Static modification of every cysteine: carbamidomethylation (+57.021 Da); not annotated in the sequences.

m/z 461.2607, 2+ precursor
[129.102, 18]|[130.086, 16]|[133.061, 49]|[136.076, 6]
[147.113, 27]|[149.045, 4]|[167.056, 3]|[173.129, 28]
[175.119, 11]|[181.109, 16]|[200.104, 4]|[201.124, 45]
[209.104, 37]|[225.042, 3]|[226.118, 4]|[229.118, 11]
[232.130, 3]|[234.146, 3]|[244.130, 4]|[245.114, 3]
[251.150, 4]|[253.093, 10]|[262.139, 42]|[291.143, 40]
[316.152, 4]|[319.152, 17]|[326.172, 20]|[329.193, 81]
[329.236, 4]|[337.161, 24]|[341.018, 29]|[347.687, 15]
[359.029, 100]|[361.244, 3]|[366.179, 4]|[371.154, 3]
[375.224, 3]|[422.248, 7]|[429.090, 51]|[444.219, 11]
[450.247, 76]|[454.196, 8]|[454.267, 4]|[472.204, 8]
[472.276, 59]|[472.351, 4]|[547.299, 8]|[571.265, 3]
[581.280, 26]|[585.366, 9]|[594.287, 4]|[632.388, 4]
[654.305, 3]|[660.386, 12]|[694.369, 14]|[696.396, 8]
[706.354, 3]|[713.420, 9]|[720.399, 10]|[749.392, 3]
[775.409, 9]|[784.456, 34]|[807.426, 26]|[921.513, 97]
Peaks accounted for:
147.113  y1
262.139  y2
375.224  y3
472.276  y4
585.366  y5
713.420  y6
784.456  y7
209.104  b2
337.161  b3
450.247  b4
547.299  b5
660.386  b6
775.409  b7
129.102  y1-H2O
130.086  y1-NH3
244.130  y2-H2O
245.114  y2-NH3
454.267  y4-H2O
696.396  y6-NH3
319.152  b3-H2O
181.109  a2
422.248  a4
632.388  a6
921.513  parent
326.172  int(PLD)
Likeliest peptide: HAQLPLDK (confidence 0.99)
Modified residues: none; Molecular formula: C41H68N12O12; Calculated monoisotopic mass: 920.5080 Da; Explained intensity: 47%; Bonds covered: 7 of 7; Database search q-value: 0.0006; Species: Trichoplusia ni; Order not shown by the fragments: none

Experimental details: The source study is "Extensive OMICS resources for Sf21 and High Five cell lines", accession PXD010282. The study covers Spodoptera frugiperda and Trichoplusia ni. Experimental condition: strain: High Five; material: cells; extract: tryptic peptides, high pH reversed-phase prefractionated; method: MaxQuant Andromeda peak list, HCD FTMS. The digesting enzyme was trypsin. These are deconvoluted peaks, so an ion of higher charge, the precursor included, can appear at its 1+ m/z.